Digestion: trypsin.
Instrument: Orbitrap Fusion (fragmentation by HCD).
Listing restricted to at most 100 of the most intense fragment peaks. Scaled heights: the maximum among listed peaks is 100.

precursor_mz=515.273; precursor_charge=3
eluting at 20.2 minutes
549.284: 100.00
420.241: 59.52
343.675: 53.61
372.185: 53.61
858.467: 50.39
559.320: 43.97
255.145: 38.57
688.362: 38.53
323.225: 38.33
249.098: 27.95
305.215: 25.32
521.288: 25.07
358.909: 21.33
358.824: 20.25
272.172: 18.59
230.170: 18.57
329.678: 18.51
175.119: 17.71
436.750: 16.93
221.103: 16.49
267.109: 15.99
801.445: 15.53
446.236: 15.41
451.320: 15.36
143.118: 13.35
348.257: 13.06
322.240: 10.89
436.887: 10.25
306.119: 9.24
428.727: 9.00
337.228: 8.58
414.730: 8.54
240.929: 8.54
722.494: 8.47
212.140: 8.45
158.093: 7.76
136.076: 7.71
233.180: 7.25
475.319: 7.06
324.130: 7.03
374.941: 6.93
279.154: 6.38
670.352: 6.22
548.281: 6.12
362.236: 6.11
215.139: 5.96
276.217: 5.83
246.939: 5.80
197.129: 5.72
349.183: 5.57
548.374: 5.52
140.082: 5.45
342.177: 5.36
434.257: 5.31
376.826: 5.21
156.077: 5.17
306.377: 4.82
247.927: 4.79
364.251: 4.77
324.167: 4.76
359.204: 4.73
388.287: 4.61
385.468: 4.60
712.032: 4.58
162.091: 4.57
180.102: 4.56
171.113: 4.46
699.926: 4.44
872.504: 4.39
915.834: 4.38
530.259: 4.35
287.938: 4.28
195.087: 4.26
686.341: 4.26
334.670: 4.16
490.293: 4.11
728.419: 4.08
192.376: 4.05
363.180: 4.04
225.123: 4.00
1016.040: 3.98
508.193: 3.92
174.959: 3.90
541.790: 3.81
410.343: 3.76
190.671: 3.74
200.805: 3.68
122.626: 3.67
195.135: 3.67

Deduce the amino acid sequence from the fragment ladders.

Given a precursor m/z of 515.273 and a charge of 3+, the neutral mass equals 1542.797 Da.

y fragments, read from the C-terminus, starting with one water and one proton (19.018):
y1 175.119: +156.101 = R
y2 272.172: +97.053 = P
y3 359.204: +87.032 = S
y4 446.236: +87.032 = S
y5 559.320: +113.084 = L/I
y6 688.362: +129.042 = E
y7 801.445: +113.083 = L/I
y8 858.467: +57.022 = G
Whole peptide (MH+) minus the last y ion: 685.34 = residues left unassigned

Starting from a proton (1.007), the b series reads from the N-terminus:
b1 420.241: +419.234 = D with the terminal +304.21
b2 549.284: +129.043 = E
b3 686.341: +137.057 = H

Peptide matched to the spectrum: [TMTpro]-DEHGLELSSPR, computed mass 1542.796 Da. The mass differences alone cannot distinguish L from I.

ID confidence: 0.99
Labelled peaks:
- 549.284: b2
- 420.241: b1
- 343.675: b3++
- 372.185: b4++
- 858.467: y8
- 559.320: y5
- 255.145: y2-NH3
- 688.362: y6
- 249.098: internal-EH-H2O
- 305.215: whole tag
- 521.288: a2
- 272.172: y2
- 175.119: y1
- 267.109: internal-EH
- 801.445: y7
- 446.236: y4
- 143.118: internal-GL-CO
- 306.119: internal-EHG-H2O
- 428.727: b5++
- 158.093: y1-NH3
- 324.130: internal-EHG
- 670.352: y6-H2O
- 342.177: y3-NH3
- 359.204: y3
- 171.113: internal-GL
- 195.087: internal-HG
- 686.341: b3
- 334.670: b3-H2O++
- 363.180: b4-H2O++